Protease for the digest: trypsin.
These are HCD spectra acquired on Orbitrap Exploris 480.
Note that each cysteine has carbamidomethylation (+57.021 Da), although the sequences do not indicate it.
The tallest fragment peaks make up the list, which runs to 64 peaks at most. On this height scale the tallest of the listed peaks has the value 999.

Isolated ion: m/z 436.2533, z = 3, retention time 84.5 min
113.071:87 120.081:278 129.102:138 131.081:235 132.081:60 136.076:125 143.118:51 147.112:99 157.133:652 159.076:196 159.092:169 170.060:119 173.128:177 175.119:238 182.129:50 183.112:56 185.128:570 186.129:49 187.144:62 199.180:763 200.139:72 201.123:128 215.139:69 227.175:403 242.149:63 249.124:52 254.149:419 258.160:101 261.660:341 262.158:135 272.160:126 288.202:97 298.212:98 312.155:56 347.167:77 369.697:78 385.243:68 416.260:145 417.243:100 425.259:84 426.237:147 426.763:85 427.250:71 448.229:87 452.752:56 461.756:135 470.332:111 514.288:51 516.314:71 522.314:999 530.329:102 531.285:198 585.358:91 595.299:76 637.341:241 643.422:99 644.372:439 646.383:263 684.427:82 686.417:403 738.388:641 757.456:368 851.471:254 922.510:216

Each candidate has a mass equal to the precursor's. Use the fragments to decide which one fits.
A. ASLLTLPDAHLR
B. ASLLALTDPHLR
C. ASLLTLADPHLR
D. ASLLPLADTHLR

Answer: B
Looking at matched b and y ions, we get 8 for A, 15 for B, 11 for C and 8 for D.

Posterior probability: 99%
Explained peaks: 522.314 -> y4, 738.388 -> y6, 254.149 -> b3-H2O, 261.660 -> y4++, 851.471 -> y7, 637.341 -> y5, 175.119 -> y1, 131.081 -> a2, 922.510 -> y8, 159.076 -> b2, 426.237 -> y7++, 461.756 -> y8++, 272.160 -> b3, 298.212 -> internal LLA, 288.202 -> y2, 425.259 -> y3, 369.697 -> y6++, 385.243 -> b4, 452.752 -> y8-H2O++